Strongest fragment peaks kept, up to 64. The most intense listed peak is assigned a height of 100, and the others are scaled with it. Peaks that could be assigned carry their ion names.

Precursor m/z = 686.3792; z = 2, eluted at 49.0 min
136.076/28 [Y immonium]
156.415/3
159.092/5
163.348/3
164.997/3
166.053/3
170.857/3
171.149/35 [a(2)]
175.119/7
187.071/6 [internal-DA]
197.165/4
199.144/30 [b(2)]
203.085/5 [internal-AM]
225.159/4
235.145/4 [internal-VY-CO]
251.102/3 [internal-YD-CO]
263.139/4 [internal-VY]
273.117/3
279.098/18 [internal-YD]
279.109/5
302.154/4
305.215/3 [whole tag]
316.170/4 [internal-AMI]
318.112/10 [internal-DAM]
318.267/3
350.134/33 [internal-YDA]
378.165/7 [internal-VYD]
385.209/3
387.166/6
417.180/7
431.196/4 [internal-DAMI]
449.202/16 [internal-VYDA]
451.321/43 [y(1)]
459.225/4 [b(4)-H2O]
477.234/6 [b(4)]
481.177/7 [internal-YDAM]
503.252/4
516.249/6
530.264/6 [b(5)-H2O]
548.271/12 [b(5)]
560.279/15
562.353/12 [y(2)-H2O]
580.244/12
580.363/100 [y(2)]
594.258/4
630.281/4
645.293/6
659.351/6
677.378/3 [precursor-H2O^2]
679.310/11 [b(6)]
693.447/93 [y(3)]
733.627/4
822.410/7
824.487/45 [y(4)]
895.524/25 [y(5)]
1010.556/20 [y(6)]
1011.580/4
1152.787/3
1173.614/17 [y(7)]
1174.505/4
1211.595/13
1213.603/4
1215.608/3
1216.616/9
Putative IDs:
- VVYDAMIEK[+304.2071], probability 0.99
PTMs: a TMTpro tag on K9 | Explained intensity: 78% | From protein: Receptor-type tyrosine-protein phosphatase zeta (Ptprz1, B9EKR1) | Organism: Mus musculus

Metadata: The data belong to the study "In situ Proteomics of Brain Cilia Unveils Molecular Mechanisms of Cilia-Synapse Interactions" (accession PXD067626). The sample originates from Mus musculus. Sample details: extract: streptavidin-enriched biotinylated proteins; fraction: fraction 3. Enzyme: trypsin. Precursors were fragmented using HCD.